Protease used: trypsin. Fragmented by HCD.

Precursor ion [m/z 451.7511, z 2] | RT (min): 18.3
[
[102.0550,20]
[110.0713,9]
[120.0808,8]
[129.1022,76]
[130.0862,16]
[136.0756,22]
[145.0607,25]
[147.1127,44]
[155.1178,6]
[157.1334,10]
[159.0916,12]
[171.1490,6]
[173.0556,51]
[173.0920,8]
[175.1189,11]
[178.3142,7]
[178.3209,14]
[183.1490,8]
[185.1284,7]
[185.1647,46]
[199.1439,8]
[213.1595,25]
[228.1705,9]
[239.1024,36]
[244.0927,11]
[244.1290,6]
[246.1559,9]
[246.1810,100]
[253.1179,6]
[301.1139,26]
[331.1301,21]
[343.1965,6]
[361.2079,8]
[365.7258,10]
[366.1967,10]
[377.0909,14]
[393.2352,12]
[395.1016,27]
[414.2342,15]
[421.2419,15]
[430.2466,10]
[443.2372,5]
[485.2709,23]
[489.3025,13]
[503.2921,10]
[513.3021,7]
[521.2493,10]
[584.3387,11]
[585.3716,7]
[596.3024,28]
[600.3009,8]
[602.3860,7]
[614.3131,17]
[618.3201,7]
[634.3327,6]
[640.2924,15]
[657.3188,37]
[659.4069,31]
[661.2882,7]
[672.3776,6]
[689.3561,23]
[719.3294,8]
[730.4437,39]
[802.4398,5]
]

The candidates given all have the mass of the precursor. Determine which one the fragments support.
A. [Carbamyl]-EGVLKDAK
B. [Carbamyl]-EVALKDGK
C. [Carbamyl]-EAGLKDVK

Answer: C, [Carbamyl]-EAGLKDVK. Per candidate, the matched b and y ions number 4 for A, 5 for B and 12 for C.

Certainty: 90%
What each peak is: immonium E = 102.0550 | y1-H2O = 129.1022 | y1-NH3 = 130.0862 | a1 = 145.0607 | y1 = 147.1127 | b1 = 173.0556 | y2-H2O = 228.1705 | b2 = 244.0927 | internal KD = 244.1290 | y2 = 246.1810 | b3 = 301.1139 | y3-H2O = 343.1965 | y3 = 361.2079 | y7++ = 365.7258 | internal GLKD = 414.2342 | precursor-NH3++ = 443.2372 | y4 = 489.3025 | y5 = 602.3860 | b6-NH3 = 640.2924 | b6 = 657.3188 | y6 = 659.4069 | y7 = 730.4437